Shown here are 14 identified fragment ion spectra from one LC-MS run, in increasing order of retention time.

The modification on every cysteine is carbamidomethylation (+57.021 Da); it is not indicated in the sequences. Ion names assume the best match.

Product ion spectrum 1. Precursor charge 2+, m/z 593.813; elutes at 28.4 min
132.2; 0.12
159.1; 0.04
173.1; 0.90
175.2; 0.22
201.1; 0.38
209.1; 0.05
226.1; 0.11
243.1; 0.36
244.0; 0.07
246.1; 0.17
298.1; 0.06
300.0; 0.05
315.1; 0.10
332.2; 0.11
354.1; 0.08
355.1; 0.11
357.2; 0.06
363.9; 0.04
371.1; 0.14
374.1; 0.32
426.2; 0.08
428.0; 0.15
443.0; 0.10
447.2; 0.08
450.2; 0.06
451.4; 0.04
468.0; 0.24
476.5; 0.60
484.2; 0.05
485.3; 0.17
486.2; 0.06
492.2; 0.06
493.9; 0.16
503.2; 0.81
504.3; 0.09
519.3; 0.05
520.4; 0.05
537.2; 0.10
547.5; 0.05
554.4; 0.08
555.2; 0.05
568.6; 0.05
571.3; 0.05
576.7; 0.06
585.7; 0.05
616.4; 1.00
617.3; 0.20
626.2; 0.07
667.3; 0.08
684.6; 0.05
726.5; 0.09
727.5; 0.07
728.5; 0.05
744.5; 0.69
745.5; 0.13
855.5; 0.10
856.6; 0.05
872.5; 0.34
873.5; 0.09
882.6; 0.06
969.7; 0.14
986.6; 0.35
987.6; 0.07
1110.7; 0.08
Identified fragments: 175.2 [y1], 246.1 [y2], 374.1 [y3], 503.2 [y4], 616.4 [y5], 744.5 [y6], 872.5 [y7], 986.6 [y8], 493.9 [y8^2], 201.1 [b2], 315.1 [b3], 443.0 [b4], 571.3 [b5], 684.6 [b6], 357.2 [y3-NH3], 726.5 [y6-H2O], 855.5 [y7-NH3], 428.0 [y7-H2O^2], 969.7 [y8-NH3], 298.1 [b3-NH3], 426.2 [b4-NH3], 554.4 [b5-NH3], 667.3 [b6-NH3], 173.1 [a2], 504.3 [y4 13C], 617.3 [y5 13C], 745.5 [y6 13C], 856.6 [y7-NH3 13C], 873.5 [y7 13C], 987.6 [y8 13C]
Candidate sequences:
* SLNQQLEQAR | 99%
Share of listed intensity explained: 68%
Order taken from the database: S1-L2

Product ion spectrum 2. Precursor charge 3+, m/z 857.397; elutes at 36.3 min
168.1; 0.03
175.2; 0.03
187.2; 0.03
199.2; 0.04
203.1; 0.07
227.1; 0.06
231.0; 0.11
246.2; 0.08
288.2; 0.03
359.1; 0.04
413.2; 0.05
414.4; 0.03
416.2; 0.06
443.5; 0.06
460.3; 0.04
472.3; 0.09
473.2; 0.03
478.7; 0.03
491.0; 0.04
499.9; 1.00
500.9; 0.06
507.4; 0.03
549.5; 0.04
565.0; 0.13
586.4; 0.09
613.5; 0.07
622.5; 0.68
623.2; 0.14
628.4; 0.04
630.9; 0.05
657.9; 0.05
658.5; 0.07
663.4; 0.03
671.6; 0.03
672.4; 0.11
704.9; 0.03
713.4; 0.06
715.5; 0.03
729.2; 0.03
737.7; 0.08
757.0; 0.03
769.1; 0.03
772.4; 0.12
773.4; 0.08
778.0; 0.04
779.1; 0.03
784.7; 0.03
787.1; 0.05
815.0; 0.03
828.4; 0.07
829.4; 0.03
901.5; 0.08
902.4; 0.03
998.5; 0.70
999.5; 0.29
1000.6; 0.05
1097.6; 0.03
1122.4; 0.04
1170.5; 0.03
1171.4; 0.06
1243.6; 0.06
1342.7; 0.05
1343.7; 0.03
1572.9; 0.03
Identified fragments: 175.2 [y1], 246.2 [y2], 472.3 [y4], 586.4 [y5], 715.5 [y6], 772.4 [y7], 901.5 [y8], 998.5 [y9], 499.9 [y9^2], 757.0 [y15^2], 231.0 [b2], 1243.6 [b13], 622.5 [b13^2], 737.7 [b15^2], 1572.9 [b16], 787.1 [b16^2], 672.4 [b6-H2O], 778.0 [b16-H2O^2], 203.1 [a2], 473.2 [y4 13C], 902.4 [y8 13C], 999.5 [y9 13C]
Candidate sequences:
* TEPPQHPATVGAGDDVPEGENPEAR | 99%
Share of listed intensity explained: 66%
Order taken from the database: T1-E2, P3-V10, G11-G13, P22-E23

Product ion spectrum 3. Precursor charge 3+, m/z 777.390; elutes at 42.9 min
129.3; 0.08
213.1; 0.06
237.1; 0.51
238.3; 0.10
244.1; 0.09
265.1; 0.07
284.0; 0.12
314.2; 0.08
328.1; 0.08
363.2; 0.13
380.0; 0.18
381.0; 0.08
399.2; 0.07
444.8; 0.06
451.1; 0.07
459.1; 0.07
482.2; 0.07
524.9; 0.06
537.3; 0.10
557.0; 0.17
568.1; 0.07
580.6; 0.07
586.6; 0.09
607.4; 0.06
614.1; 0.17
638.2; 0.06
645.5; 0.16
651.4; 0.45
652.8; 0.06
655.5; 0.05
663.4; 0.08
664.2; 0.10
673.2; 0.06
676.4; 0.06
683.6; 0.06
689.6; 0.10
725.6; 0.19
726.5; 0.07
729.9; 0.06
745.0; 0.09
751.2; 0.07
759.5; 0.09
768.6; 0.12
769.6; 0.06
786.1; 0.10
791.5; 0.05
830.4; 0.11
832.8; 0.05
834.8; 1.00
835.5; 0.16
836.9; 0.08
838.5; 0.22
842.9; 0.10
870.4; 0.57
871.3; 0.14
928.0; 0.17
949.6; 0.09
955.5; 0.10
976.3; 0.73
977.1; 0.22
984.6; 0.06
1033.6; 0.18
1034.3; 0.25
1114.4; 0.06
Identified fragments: 725.6 [y6], 838.5 [y7], 786.1 [y14^2], 834.8 [y15^2], 557.0 [y15^3], 870.4 [y16^2], 580.6 [y16^3], 976.3 [y18^2], 1033.6 [y19^2], 265.1 [b2], 380.0 [b3], 663.4 [b6], 842.9 [b16-H2O^2], 237.1 [a2], 363.2 [y6^2 or b3-NH3], 689.6 [b13^2 or y19^3], 726.5 [y6 13C]
Candidate sequences:
* TYDPDAPGGRPLHDLPPERQV | 90%
Share of listed intensity explained: 49%
Order taken from the database: T1-Y2, P4-D5, G8-D14, P16-V21

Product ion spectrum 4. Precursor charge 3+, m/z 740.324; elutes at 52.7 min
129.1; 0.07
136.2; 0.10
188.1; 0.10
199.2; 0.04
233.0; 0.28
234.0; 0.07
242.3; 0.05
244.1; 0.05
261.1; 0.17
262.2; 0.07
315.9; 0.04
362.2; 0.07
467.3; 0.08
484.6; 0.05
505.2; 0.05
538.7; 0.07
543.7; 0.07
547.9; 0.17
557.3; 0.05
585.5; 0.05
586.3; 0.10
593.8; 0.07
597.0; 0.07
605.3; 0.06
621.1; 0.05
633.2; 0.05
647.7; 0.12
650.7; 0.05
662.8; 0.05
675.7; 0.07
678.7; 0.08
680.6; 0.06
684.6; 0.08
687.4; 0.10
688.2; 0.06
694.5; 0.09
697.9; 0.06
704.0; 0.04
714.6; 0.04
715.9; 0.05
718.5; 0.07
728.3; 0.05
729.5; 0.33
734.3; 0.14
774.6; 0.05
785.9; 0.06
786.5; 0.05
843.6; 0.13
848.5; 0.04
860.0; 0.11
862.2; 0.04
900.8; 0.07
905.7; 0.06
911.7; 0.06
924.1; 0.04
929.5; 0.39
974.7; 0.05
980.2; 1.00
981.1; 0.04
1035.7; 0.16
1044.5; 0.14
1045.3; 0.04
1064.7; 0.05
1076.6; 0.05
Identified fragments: 694.5 [y6], 547.9 [y9^2], 605.3 [y10^2], 678.7 [y11^2], 729.5 [y12^2], 785.9 [y13^2], 843.6 [y14^2], 929.5 [y16^2], 980.2 [y17^2], 1044.5 [y18^2], 261.1 [b2], 362.2 [b3], 1035.7 [y18-H2O^2], 233.0 [a2], 136.2 [imm Y]
Candidate sequences:
* METGDDLTFDERDSAPYTR | 99%
Share of listed intensity explained: 52%
Order taken from the database: G4-D5, E11-D13, S14-R19

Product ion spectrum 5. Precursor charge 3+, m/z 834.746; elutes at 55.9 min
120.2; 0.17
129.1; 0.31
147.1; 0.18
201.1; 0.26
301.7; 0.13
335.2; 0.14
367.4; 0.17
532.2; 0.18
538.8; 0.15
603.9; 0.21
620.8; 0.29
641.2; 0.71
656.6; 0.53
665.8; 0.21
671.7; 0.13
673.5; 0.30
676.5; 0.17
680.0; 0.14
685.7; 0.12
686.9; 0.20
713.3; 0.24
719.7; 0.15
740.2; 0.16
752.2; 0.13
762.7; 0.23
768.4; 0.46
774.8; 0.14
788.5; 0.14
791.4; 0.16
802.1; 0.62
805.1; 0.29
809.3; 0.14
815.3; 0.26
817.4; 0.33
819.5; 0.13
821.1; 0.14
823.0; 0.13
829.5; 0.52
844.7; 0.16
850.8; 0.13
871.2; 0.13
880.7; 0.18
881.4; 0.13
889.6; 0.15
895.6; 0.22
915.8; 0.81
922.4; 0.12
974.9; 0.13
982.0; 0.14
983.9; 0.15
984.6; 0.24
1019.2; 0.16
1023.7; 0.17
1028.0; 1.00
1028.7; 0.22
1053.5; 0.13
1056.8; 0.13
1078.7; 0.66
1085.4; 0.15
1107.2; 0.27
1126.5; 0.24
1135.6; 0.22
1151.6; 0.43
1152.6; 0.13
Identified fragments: 147.1 [y1], 335.2 [y3], 740.2 [y6], 641.2 [y11^2], 844.7 [y14^2], 915.8 [y16^2], 983.9 [y17^2], 656.6 [y17^3], 1151.6 [y20^2], 768.4 [y20^3], 802.1 [y21^3], 201.1 [b2], 815.3 [b8], 129.1 [y1-H2O], 120.2 [imm F]
Candidate sequences:
* VTFTSHAAYEDGIVDRYELTSK | 99%
Share of listed intensity explained: 34%
Order taken from the database: F3-S5, Y9-D11, G12-R16, Y17-L19, T20-S21

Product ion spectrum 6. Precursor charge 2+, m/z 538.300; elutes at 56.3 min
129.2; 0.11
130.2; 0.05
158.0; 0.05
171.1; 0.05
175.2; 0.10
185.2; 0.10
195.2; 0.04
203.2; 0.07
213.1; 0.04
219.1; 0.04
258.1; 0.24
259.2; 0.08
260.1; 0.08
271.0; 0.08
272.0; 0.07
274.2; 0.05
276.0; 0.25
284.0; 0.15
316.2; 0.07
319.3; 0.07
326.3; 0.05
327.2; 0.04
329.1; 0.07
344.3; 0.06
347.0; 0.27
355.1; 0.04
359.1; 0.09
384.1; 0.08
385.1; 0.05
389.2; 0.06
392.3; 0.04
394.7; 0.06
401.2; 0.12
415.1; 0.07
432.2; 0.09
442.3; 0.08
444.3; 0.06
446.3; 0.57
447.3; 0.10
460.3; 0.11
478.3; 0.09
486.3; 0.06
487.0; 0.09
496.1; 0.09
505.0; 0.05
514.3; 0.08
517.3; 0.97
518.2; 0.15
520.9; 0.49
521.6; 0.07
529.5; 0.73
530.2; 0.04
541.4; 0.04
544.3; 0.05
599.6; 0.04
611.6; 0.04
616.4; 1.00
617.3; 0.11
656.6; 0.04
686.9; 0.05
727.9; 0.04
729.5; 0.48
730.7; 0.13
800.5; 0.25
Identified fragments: 175.2 [y1], 389.2 [y3], 446.3 [y4], 517.3 [y5], 616.4 [y6], 729.5 [y7], 347.0 [b4], 460.3 [b5], 158.0 [y1-NH3], 329.1 [b4-H2O], 442.3 [b5-H2O], 541.4 [b6-H2O], 319.3 [a4], 432.2 [a5], 258.1 [b3-H2O or y2-H2O], 276.0 [b3 or y2], 800.5 [y8 or b9], 529.5 [prec-H2O^2], 447.3 [y4 13C], 518.2 [y5 13C], 617.3 [y6 13C], 730.7 [y7 13C]
Candidate sequences:
* GSMALVAGLTR | 99%
Share of listed intensity explained: 66%
Order taken from the database: G1-A4, L9-T10

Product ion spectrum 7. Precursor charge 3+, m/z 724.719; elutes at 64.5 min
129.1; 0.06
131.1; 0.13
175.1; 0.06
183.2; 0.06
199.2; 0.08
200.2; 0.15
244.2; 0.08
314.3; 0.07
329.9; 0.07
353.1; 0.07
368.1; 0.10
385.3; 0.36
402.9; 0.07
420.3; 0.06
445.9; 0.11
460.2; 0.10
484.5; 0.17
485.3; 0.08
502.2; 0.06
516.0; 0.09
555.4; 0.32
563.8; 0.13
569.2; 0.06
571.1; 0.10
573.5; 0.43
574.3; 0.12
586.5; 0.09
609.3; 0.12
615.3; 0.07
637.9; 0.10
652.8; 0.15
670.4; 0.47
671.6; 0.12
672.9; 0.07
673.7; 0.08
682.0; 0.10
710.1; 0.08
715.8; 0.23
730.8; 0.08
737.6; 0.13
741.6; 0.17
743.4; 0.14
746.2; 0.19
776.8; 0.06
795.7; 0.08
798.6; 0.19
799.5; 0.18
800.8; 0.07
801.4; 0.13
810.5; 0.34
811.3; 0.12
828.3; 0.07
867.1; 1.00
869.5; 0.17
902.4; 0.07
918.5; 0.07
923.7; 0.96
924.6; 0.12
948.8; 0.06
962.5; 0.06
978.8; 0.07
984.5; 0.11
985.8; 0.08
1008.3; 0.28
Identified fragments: 175.1 [y1], 385.3 [y3], 484.5 [y4], 555.4 [y5], 670.4 [y6], 741.6 [y7], 798.6 [y8], 869.5 [y9], 984.5 [y10], 962.5 [b10], 652.8 [b13^2], 131.1 [a2], 671.6 [y6 13C]
Candidate sequences:
* SAPLSQHGPSLLDAGADAVPIR | 99%
Share of listed intensity explained: 25%
Order taken from the database: S1-S10, P20-I21

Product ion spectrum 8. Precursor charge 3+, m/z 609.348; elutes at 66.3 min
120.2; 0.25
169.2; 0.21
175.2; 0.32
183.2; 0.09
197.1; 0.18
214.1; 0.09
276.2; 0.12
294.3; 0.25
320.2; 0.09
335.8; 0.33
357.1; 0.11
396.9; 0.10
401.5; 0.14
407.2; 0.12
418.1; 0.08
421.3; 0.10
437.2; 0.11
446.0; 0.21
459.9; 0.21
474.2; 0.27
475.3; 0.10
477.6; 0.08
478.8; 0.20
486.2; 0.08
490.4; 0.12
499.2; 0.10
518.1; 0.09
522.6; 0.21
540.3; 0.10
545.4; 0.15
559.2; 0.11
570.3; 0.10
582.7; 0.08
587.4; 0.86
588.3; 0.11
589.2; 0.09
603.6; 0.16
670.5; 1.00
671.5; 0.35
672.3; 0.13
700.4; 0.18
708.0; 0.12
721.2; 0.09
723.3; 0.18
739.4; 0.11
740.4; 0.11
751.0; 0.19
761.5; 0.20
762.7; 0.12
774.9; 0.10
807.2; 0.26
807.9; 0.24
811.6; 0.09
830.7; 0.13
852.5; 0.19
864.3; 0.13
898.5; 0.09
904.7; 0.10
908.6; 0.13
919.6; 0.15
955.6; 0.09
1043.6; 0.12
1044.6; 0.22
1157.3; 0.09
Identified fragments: 175.2 [y1], 474.2 [y4], 670.5 [y6], 335.8 [y6^2], 499.2 [y9^2], 807.2 [y14^2], 864.3 [y15^2], 214.1 [b2], 570.3 [b5], 830.7 [b7], 1043.6 [b9], 522.6 [b9^2], 197.1 [b2-NH3], 603.6 [prec-H2O^3], 475.3 [y4 13C], 671.5 [y6 13C]
Candidate sequences:
* VNLSRYPVNIPVIADR | 99%
Share of listed intensity explained: 35%
Order taken from the database: L3-R5, Y6-P7, V8-N9, P11-V12, I13-D15

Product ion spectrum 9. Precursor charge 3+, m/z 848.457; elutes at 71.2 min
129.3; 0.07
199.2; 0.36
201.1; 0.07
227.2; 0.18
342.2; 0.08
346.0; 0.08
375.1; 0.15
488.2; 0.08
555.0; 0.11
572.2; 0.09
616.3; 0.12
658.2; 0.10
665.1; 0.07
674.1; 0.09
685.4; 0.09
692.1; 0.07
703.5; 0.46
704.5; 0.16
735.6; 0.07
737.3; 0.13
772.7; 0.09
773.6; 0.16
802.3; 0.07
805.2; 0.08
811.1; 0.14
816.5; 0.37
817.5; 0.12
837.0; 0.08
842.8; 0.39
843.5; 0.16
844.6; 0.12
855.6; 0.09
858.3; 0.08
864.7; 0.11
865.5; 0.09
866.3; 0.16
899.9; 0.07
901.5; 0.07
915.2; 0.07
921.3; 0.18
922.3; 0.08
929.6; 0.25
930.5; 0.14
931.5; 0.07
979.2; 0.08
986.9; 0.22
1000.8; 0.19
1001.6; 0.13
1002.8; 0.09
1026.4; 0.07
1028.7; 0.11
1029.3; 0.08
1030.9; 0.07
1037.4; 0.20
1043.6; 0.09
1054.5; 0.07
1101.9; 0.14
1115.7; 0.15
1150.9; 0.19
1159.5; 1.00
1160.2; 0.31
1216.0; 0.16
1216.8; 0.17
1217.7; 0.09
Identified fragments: 375.1 [y3], 488.2 [y4], 616.3 [y5], 703.5 [y6], 816.5 [y7], 929.6 [y8], 1000.8 [y9], 1115.7 [y10], 1216.8 [y11], 737.3 [y13^2], 866.3 [y15^2], 986.9 [y17^2], 658.2 [y17^3], 1037.4 [y18^2], 692.1 [y18^3], 1101.9 [y19^2], 1159.5 [y20^2], 1216.0 [y21^2], 811.1 [y21^3], 227.2 [b2], 342.2 [b3], 772.7 [b13^2], 864.7 [b15^2], 1054.5 [b9-NH3], 855.6 [b15-H2O^2], 199.2 [a2], 1043.6 [a9], 685.4 [b6 or y6-H2O], 921.3 [b16^2 or y16-H2O^2], 842.8 [prec-H2O^3], 704.5 [y6 13C], 817.5 [y7 13C], 930.5 [y8 13C], 1001.6 [y9 13C], 1217.7 [y11 13C]
Candidate sequences:
* LLDETLQEEKKTDALLSQIAER | 99%
Share of listed intensity explained: 70%
Order taken from the database: L6-Q7, A20-R22

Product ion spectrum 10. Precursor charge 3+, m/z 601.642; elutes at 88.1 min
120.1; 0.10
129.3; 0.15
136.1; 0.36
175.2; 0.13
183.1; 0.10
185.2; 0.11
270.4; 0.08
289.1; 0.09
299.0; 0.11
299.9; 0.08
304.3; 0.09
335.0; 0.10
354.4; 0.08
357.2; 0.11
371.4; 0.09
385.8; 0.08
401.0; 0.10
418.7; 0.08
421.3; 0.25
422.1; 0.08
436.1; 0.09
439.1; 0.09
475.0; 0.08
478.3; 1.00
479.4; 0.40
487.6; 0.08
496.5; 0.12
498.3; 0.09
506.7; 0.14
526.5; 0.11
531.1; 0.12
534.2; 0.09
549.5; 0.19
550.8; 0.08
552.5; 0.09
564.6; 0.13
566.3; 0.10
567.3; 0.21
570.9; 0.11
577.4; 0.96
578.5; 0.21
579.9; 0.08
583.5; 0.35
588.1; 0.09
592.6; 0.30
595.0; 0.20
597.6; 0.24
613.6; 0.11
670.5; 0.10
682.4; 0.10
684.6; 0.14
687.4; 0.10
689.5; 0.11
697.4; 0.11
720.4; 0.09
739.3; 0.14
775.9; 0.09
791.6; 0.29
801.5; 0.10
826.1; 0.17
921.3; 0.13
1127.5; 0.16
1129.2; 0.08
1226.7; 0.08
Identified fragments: 175.2 [y1], 421.3 [y3], 478.3 [y4], 577.4 [y5], 791.6 [y7], 739.3 [y12^2], 697.4 [b5], 506.7 [b7^2], 1127.5 [b8], 564.6 [b8^2], 1226.7 [b9], 566.3 [b4-H2O], 567.3 [b4-NH3], 120.1 [imm F], 136.1 [imm Y], 422.1 [y3 13C], 479.4 [y4 13C], 578.5 [y5 13C]
Candidate sequences:
* YYKELWEDVVGFVR | 99%
Share of listed intensity explained: 47%
Order taken from the database: K3-L5, W6-E7, F12-V13

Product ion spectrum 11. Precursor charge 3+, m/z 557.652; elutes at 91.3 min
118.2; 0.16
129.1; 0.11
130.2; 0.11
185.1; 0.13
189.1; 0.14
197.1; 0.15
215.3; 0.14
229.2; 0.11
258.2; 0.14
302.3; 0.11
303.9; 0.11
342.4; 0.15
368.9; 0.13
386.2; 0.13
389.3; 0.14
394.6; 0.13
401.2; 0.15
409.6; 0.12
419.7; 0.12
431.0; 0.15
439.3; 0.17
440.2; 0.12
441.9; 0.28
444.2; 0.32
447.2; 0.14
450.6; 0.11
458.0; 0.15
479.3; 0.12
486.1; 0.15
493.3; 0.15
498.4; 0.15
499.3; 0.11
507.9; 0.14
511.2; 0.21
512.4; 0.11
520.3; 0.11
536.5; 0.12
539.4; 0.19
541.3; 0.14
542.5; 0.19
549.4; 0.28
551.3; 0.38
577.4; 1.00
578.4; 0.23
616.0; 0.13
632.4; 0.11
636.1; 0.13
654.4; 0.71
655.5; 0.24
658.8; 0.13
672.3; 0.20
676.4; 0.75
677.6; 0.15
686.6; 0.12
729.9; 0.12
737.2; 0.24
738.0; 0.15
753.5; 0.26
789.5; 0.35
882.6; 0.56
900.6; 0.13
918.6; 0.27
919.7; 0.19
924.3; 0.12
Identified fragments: 389.3 [y3], 520.3 [y4], 577.4 [y5], 676.4 [y6], 789.5 [y7], 918.6 [y8], 444.2 [b4], 541.3 [b5], 654.4 [b6], 753.5 [b7], 882.6 [b8], 441.9 [b8^2], 498.4 [b9^2], 129.1 [y1-H2O], 258.2 [y2-H2O], 578.4 [y5 13C], 655.5 [b6 13C], 919.7 [y8 13C]
Candidate sequences:
* KTDVPLVELVGMLEK | 99%
Share of listed intensity explained: 47%
Order taken from the database: K1-V4, L13-K15

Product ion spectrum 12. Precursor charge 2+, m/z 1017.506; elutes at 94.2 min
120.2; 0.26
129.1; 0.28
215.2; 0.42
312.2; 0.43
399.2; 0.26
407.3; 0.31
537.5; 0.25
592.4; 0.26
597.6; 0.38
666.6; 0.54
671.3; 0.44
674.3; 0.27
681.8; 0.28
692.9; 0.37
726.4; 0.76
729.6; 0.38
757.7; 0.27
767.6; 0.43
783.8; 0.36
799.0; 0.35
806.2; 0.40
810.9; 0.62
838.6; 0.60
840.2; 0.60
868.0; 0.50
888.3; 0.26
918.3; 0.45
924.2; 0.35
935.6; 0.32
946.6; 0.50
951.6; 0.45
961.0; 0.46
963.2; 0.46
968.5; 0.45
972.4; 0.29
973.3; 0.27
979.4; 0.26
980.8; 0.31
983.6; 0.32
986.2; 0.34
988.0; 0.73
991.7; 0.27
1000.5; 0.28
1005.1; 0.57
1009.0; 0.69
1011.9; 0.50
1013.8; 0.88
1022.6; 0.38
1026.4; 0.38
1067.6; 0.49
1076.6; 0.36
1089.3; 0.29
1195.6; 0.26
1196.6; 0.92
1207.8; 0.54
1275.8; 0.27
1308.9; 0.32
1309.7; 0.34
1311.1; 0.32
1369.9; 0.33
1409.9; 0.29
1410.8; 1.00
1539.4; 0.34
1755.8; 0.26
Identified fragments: 838.6 [y8], 951.6 [y9], 1195.6 [y11], 1308.9 [y12], 1409.9 [y13], 868.0 [y16^2], 961.0 [y18^2], 726.4 [b7], 968.5 [b9], 1196.6 [b11], 120.2 [imm F]
Candidate sequences:
* LADDPITLEDLSGEFGVSR | 90%
Share of listed intensity explained: 20%
Order taken from the database: A2-D3, D4-I6, S12-R19

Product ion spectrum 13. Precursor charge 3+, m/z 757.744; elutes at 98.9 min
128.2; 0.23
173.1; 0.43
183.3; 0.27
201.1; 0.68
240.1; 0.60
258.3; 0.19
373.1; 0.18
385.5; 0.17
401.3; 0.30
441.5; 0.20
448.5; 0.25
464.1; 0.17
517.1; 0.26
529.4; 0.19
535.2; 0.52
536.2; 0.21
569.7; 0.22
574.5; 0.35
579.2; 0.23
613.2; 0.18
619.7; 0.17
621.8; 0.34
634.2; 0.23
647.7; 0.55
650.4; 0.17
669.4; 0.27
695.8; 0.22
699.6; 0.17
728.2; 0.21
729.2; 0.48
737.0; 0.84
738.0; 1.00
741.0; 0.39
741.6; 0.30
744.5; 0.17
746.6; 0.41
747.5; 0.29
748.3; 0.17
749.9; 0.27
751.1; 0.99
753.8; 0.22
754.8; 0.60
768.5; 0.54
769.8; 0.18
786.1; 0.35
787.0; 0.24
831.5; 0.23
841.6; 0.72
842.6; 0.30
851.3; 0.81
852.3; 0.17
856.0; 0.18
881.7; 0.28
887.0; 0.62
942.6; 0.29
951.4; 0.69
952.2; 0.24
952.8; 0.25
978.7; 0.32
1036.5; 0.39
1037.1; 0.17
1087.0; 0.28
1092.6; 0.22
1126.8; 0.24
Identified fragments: 574.5 [y5], 841.6 [y8], 978.7 [y9], 737.0 [y13^2], 851.3 [y15^2], 951.4 [y17^2], 1036.5 [y19^2], 1087.0 [y20^2], 201.1 [b2], 258.3 [b3], 647.7 [b12^2], 744.5 [b14^2], 669.4 [y6-H2O], 728.2 [y13-H2O^2], 183.3 [b2-H2O], 173.1 [a2], 842.6 [y8 13C]
Candidate sequences:
* VTGIEAEVAYLFHGPLGLQTR | 99%
Share of listed intensity explained: 34%
Order taken from the database: E5-A6, E7-V8, A9-F12, P15-L16, G17-R21

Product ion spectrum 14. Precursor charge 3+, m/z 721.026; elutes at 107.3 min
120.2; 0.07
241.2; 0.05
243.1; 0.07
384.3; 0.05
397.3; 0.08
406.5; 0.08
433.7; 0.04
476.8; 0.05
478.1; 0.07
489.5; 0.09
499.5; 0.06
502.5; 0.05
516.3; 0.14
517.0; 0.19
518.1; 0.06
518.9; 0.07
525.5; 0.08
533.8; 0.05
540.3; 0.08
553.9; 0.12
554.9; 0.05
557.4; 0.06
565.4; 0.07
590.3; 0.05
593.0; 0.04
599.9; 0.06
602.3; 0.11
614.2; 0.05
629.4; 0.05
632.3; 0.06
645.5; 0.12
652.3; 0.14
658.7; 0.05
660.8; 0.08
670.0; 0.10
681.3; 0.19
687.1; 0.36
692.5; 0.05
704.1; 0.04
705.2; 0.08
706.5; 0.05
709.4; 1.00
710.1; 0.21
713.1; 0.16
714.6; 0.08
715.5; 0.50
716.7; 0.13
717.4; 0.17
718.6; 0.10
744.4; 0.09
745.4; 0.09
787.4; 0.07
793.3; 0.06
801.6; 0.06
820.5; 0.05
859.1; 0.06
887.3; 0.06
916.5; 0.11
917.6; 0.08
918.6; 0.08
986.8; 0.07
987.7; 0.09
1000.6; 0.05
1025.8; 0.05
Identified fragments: 516.3 [y4], 645.5 [y5], 744.4 [y6], 709.4 [b12^2]
Candidate sequences:
* VDM(ox)VDDEELLELVELEVR | 90%
Share of listed intensity explained: 20%
Order taken from the database: V1-L12, L15-R18

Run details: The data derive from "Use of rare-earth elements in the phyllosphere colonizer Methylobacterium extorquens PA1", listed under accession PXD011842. The analysed material came from Methylorubrum extorquens PA1. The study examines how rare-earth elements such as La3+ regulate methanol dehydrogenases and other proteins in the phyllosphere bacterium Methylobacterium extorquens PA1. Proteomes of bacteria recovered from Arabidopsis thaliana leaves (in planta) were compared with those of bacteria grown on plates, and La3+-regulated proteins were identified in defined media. The sample: strain: PA1; material: bacterial cells; setting: in planta (Arabidopsis thaliana phyllosphere). Proteolysis: trypsin. Instrument used: Orbitrap Fusion. Fragmentation used: HCD. Fragments were measured at unit resolution, so match them within 0.5 m/z.